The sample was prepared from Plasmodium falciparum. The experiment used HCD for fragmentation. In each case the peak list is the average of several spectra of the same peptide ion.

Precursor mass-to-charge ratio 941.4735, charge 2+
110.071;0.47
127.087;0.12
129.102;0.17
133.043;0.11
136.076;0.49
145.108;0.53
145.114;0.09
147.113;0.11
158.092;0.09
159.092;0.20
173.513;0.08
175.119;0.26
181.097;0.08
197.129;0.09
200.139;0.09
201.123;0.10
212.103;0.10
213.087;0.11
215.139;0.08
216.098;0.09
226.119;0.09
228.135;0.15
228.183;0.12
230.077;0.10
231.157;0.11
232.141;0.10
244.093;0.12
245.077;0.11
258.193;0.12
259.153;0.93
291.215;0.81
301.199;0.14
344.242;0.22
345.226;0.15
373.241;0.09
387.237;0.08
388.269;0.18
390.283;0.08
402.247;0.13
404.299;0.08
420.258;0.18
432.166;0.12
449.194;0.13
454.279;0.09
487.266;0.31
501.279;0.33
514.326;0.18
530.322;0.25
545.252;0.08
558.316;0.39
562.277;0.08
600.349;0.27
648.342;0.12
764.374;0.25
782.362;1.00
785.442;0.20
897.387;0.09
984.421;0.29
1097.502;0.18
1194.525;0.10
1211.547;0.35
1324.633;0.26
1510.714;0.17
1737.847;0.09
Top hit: [+144.1021]-NIWLNLSDGYIGC[+57.0215]GR
Probability correct: 0.99
Could also be: none in contention
Explained intensity: 55%
Annotated peaks:
ion	m/z
imm C(cam)	133.04
imm Y	136.08
cleaved tag	145.11
y1-NH3	158.09
imm W	159.09
y1	175.12
internal-LN-CO	200.14
internal-LS	201.12
internal-LN	228.14
a1	231.16
y2	232.14
b1	259.15
a2	344.24
y4-NH3	432.17
y4	449.19
a3	530.32
y5-NH3	545.25
b3	558.32
y5	562.28
y7	782.36
b5	785.44
y8	897.39
y9	984.42
y10	1097.50
y11-NH3	1194.53
y11	1211.55
y12	1324.63
y13	1510.71